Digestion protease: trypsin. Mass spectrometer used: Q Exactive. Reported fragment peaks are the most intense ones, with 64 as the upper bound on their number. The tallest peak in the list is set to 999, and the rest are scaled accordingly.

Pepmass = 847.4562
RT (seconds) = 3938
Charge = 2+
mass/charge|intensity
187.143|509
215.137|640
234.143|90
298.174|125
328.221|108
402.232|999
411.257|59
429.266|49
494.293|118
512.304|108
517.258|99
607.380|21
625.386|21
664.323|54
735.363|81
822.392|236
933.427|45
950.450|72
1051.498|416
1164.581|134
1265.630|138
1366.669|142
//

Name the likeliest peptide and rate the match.
1. TLLTTLTQSAFDPASK: 99%

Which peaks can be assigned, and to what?
| m/z | ion |
|---|---|
| 402.232 | y4 |
| 215.137 | b2 |
| 187.143 | a2 |
| 1051.498 | y10 |
| 822.392 | y8 |
| 1366.669 | y13 |
| 1265.630 | y12 |
| 1164.581 | y11 |
| 512.304 | b5-H2O |
| 328.221 | b3 |
| 517.258 | y5 |
| 234.143 | y2 |
| 735.363 | y7 |
| 950.450 | y9 |
| 411.257 | b4-H2O |
| 664.323 | y6 |
| 429.266 | b4 |
| 933.427 | y9-NH3 |
| 625.386 | b6-H2O |

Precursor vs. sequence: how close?
Computed m/z 847.4540, giving +2.6 ppm error.

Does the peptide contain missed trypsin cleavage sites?
Missed cleavages: none.

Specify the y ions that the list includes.
y2, y4, y5, y6, y7, y8, y9, y10, y11, y12 and y13.